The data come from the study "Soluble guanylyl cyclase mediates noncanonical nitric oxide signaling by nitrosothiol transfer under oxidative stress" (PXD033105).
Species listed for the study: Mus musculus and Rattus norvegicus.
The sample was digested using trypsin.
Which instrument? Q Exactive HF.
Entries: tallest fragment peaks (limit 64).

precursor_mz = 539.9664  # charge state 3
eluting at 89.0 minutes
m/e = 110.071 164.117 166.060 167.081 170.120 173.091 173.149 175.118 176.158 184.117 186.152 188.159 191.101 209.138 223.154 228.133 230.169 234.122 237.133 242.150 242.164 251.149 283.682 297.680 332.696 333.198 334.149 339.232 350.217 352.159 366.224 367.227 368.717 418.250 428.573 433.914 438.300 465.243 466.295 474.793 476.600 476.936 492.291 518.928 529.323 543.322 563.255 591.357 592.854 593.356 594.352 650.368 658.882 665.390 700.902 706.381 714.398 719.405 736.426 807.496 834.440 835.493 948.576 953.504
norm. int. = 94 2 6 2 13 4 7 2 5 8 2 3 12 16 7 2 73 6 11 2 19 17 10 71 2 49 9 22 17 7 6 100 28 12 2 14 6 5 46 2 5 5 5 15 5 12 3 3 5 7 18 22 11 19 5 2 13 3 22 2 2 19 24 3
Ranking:
1. [TMT6plex]-HVQAAVLHVDQTA (confident)
Mods: a TMT 6/10/11-plex tag on the N-terminus | Chemical formula: C68[13C]4H117N20[15N]O21 | Calculated mass: 1616.8837 Da | Intensity explained: 82% | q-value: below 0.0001 | Source protein: Caveolae-associated protein 2 (Cavin2, Q66H98) | Organism: Rattus norvegicus | Order not shown by the fragments: T12-A13
Peaks accounted for:
immonium H 110.071
y2-H2O+ 173.091
b1++ 184.117
y2+ 191.101
int(HV-CO) 209.138
int(LH-CO) 223.154
int(VQ) 228.133
tag ion 230.169
int(HV) 237.133
int(AAV) 242.150
int(LH) 251.149
b3++ 297.680
b4++ 333.198
a1+ 339.232
int(VLH) 350.217
int(HVD) 352.159
b1+ 367.227
b5++ 368.717
b6++ 418.250
a2+ 438.300
int(LHVD) 465.243
b2+ 466.295
b7++ 474.793
b8++ 543.322
b9++ 592.854
b9++ 13C 593.356
b3+ 594.352
b10++ 650.368
b4+ 665.390
b11++ 714.398
b5-NH3+ 719.405
b5+ 736.426
a6+ 807.496
b6+ 835.493
b7+ 948.576
y9+ 953.504